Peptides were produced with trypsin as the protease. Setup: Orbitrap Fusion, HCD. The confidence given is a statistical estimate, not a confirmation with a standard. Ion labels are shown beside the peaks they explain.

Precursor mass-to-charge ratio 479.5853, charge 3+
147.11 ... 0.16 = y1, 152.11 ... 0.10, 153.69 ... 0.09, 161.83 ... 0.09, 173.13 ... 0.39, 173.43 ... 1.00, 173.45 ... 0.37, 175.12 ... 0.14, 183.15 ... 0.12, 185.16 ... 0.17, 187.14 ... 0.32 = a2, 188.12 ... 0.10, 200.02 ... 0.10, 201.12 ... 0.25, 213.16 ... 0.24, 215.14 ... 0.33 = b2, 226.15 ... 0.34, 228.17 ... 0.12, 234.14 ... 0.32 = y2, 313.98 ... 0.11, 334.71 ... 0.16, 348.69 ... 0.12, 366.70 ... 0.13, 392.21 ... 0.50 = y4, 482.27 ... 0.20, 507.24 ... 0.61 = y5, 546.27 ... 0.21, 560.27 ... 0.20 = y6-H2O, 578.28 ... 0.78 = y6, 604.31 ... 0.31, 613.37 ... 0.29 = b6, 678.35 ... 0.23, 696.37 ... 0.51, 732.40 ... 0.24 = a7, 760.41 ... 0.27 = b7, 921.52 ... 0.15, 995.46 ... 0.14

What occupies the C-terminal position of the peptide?
The residue is lysine (K).

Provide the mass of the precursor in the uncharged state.
The expression (m/z − 1.00728) × 3 evaluates to 1435.734 Da.

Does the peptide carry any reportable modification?
Yes. Mods: oxidation on M7 and deamidation on N10.

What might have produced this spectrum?
LTVKGNM(+15.99)VAN(+0.98)GTSK - near certain

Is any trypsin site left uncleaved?
Number missed: 1, directly after K4.

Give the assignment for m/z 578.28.
It is y6 at m/z 578.28: the last 6 residues (ANGTSK), charge 1+.